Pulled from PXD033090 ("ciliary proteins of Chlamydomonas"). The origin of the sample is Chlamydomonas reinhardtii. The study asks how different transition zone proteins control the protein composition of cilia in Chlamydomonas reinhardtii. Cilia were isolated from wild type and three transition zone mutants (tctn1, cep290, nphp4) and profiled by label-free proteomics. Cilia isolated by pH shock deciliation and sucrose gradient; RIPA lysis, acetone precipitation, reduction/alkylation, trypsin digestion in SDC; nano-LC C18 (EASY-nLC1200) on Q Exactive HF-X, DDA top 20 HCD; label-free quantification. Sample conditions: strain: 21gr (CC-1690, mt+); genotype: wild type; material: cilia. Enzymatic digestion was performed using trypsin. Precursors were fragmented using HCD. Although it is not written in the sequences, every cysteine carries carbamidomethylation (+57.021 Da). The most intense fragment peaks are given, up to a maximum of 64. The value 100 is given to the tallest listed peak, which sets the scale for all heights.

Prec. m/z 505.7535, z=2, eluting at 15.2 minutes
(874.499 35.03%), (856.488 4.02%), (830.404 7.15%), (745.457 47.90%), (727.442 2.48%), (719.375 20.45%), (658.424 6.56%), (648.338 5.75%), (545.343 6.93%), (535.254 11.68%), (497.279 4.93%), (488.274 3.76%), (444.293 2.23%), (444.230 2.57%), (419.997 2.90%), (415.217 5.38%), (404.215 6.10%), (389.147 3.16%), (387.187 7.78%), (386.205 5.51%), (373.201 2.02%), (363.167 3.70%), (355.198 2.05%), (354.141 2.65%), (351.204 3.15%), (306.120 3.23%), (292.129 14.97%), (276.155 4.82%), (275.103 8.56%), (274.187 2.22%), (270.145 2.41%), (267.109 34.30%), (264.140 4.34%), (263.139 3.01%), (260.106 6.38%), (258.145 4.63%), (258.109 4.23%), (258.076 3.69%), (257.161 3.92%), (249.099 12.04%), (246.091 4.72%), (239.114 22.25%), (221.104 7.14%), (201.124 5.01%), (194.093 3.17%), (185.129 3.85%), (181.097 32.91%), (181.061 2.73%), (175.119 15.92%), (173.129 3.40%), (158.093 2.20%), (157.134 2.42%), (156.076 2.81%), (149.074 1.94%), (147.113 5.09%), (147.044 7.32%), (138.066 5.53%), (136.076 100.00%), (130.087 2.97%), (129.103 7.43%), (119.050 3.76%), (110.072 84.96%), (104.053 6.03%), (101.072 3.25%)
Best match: YQALMQEK (confidence 0.99)
Mass error: +2.2 ppm; Bonds covered: 6 of 7; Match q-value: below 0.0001; Protein: Uncharacterized protein (CHLRE_04g217914v5, A0A2K3DTF4); Position in protein: 753-760
Peak assignments:
(874.499 35.03%) none, (856.488 4.02%) none, (830.404 7.15%) y7-NH3, (745.457 47.90%) none, (727.442 2.48%) none, (719.375 20.45%) y6, (658.424 6.56%) none, (648.338 5.75%) y5, (545.343 6.93%) none, (535.254 11.68%) y4, (497.279 4.93%) none, (488.274 3.76%) none, (444.293 2.23%) none, (444.230 2.57%) int. QALM, (419.997 2.90%) none, (415.217 5.38%) y7-H2O(2+), (404.215 6.10%) y3, (389.147 3.16%) int. MQE, (387.187 7.78%) y3-NH3, (386.205 5.51%) y3-H2O, (373.201 2.02%) none, (363.167 3.70%) b3, (355.198 2.05%) none, (354.141 2.65%) none, (351.204 3.15%) none, (306.120 3.23%) none, (292.129 14.97%) b2, (276.155 4.82%) y2, (275.103 8.56%) b2-NH3, (274.187 2.22%) none, (270.145 2.41%) none, (267.109 34.30%) none, (264.140 4.34%) none, (263.139 3.01%) none, (260.106 6.38%) none, (258.145 4.63%) y2-H2O, (258.109 4.23%) none, (258.076 3.69%) none, (257.161 3.92%) none, (249.099 12.04%) none, (246.091 4.72%) none, (239.114 22.25%) none, (221.104 7.14%) none, (201.124 5.01%) none, (194.093 3.17%) none, (185.129 3.85%) none, (181.097 32.91%) none, (181.061 2.73%) none, (175.119 15.92%) none, (173.129 3.40%) none, (158.093 2.20%) none, (157.134 2.42%) none, (156.076 2.81%) none, (149.074 1.94%) none, (147.113 5.09%) y1, (147.044 7.32%) none, (138.066 5.53%) none, (136.076 100.00%) Imm-Y, (130.087 2.97%) y1-NH3, (129.103 7.43%) y1-H2O, (119.050 3.76%) none, (110.072 84.96%) none, (104.053 6.03%) Imm-M, (101.072 3.25%) Imm-Q